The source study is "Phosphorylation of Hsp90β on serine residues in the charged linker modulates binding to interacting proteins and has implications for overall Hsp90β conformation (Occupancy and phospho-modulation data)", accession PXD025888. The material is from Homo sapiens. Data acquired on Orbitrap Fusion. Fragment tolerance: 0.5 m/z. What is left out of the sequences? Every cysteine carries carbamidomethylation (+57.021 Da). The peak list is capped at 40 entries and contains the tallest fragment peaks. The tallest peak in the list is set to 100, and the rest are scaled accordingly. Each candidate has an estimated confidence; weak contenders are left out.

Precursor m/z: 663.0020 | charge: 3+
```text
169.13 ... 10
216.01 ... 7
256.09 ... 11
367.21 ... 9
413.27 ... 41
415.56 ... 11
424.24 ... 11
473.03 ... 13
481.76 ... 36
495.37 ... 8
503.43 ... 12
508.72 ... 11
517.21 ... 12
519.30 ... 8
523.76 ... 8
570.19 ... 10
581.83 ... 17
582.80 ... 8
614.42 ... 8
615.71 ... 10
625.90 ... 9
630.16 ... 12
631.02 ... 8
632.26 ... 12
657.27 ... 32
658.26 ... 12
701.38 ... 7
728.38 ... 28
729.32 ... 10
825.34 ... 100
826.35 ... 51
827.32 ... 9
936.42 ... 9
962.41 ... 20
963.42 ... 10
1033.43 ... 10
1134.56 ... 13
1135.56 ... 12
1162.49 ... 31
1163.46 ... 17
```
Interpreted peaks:
* 256.09 = y2
* 367.21 = y3-H2O
* 413.27 = y8++
* 424.24 = b7++
* 481.76 = b8++
* 508.72 = b9-NH3++ or b9-H2O++
* 517.21 = b9++
* 519.30 = b4
* 581.83 = b10++
* 614.42 = b5-H2O
* 625.90 = y12-H2O++
* 630.16 = b11++
* 632.26 = b5
* 657.27 = y6
* 658.26 = y6 iso1
* 701.38 = b6-H2O
* 728.38 = y7
* 729.32 = y7 iso1
* 825.34 = y8
* 826.35 = y8 iso1
* 936.42 = y9-H2O
* 962.41 = b8
* 963.42 = b8 iso1
* 1033.43 = b9
* 1162.49 = b10
* 1163.46 = b10 iso1
Possible identities:
#1 K(+8)R(+10)SELSQDAEPAGSQETK(+8) | 99%
Modifications: a heavy SILAC label on K1, a heavy SILAC label on R2 and a heavy SILAC label on K18; Molecular formula: C61[13C]18H133N17[15N]8O33; Calculated monoisotopic mass: 1985.9864 Da; Explained intensity: 80%; Backbone bonds with an ion: 9 of 17; Taxon: Homo sapiens